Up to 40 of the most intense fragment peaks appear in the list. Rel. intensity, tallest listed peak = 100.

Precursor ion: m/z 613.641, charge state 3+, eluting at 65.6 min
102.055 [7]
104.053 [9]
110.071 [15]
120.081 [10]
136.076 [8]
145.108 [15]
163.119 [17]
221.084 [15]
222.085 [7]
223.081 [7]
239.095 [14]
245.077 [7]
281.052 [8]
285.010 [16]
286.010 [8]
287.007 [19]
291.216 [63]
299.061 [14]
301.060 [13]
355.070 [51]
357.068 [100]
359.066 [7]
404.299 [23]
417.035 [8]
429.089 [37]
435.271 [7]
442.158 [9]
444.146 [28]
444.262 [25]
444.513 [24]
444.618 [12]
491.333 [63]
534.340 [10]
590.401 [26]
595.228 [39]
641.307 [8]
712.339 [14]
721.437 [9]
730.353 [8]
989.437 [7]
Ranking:
  (itraq4)-YYTSASGDEMVSLK(itraq4), 99%
Formula: C75[13C]6H127N17[15N]2O27S | Monoisotopic mass: 1837.9012 Da | Intensity explained: 33% | Backbone bonds with an ion: 7 of 13 | Protein match: Heat shock protein HSP 90-alpha (HSP90AA1, P07900) | Protein's organism: Homo sapiens | Precursor neutral mass: 1837.901 Da | Stretches of unproven order: Y1-A5, S6-D8
What each peak is: {"imm. E": 102.055, "imm. M": 104.053, "imm. Y": 136.076, "whole tag": 145.108, "y1+": 291.216, "y2+": 404.299, "y3+": 491.333, "y4+": 590.401, "b4-H2O+": 641.307, "b5-H2O+": 712.339, "y5+": 721.437, "b5+": 730.353, "b8+": 989.437}

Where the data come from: Taxonomy: Homo sapiens. Recorded for this sample: strain: HCT116; material: cells; health: colorectal cancer; itraq mix: metastatic clone (116, 117) vs non-metastatic parent clone (114, 115). Proteins were cut into peptides with trypsin. Acquisition instrument: LTQ Orbitrap Velos.